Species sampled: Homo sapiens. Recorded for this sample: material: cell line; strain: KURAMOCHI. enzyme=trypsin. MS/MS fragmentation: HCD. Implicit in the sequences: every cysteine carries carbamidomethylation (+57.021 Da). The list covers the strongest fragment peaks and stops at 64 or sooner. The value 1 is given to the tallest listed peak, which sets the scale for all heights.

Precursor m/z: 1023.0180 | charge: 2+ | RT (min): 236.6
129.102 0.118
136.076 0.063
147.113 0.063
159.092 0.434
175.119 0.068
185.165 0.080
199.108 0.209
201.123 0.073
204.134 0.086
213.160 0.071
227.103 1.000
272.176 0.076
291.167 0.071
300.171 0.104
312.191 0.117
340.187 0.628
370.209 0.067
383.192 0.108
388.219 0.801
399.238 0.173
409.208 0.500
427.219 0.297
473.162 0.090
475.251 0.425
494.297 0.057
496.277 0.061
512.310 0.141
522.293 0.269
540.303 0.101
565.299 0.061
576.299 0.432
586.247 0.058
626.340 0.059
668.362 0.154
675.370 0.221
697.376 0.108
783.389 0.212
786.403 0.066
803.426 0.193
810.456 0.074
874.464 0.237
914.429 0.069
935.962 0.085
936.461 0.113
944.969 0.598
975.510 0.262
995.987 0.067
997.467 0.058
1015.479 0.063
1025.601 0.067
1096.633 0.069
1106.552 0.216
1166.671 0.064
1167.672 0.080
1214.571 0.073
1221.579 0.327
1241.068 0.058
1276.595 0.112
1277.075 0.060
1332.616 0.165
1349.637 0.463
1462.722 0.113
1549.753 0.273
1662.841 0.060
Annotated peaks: a1 at 129.102 | y1 at 147.113 | internal PE-28 at 199.108 | internal IS at 201.123 | y2 at 204.134 | internal PE at 227.103 | y3 at 291.167 | internal PEI at 340.187 | y4-18 at 370.209 | b3 at 383.192 | y4 at 388.219 | internal PEIS at 427.219 | y5 at 475.251 | b4 at 496.277 | internal PEISI at 540.303 | b5-18 at 565.299 | y6 at 576.299 | internal PEISIQ at 668.362 | y7 at 675.370 | y8-17 at 786.403 | y8 at 803.426 | y9 at 874.464 | y18-18^2 at 935.962 | y18-17^2 at 936.461 | y18^2 at 944.969 | y10 at 975.510 | y11 at 1106.552 | y12 at 1221.579 | y13-17 at 1332.616 | y13 at 1349.637 | y14 at 1462.722 | y15 at 1549.753 | y16 at 1662.841
Candidates, best first:
  [Carbamyl]-IPEISIQDMTAQVTSPSGK 99%
Chemical formula: C86H145N23O32S
Explained intensity: 69%